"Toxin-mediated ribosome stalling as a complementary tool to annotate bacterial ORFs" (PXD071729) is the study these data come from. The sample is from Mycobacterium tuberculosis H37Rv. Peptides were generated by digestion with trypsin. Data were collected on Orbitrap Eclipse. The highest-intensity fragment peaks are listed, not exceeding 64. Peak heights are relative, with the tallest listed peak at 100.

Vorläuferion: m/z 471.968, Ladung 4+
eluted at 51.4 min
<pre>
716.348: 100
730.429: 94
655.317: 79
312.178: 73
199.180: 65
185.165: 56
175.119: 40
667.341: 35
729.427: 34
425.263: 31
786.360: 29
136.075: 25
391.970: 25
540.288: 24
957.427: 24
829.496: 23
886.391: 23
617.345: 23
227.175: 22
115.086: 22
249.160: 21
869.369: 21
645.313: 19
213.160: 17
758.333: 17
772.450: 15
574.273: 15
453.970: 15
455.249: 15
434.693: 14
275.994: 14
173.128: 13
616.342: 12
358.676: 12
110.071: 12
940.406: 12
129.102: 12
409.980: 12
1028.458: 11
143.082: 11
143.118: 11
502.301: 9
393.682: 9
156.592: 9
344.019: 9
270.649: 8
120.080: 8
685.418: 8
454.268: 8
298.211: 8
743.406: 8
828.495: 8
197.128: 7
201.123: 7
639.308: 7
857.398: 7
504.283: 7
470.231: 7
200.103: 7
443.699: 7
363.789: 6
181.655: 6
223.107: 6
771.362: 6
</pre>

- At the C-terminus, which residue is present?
  Arginine, i.e. R.

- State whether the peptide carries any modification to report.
  No, none to report.

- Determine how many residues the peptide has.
  16 residues in total.

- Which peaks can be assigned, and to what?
  655.317: y5
312.178: y2
175.119: y1
425.263: y3
786.360: y6
540.288: y4
115.086: a2
110.071: immonium H
1028.458: b9
143.082: b2
393.682: y6++
156.592: y2++
270.649: y4++
857.398: y7

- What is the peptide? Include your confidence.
  AAQIREEDDAMDDLHR (confident)
Probably co-isolated: IVINNQLK/2 at m/z 471.29, with b2 213.160, y4 502.301, y5 616.342, y6 729.427, y7 828.495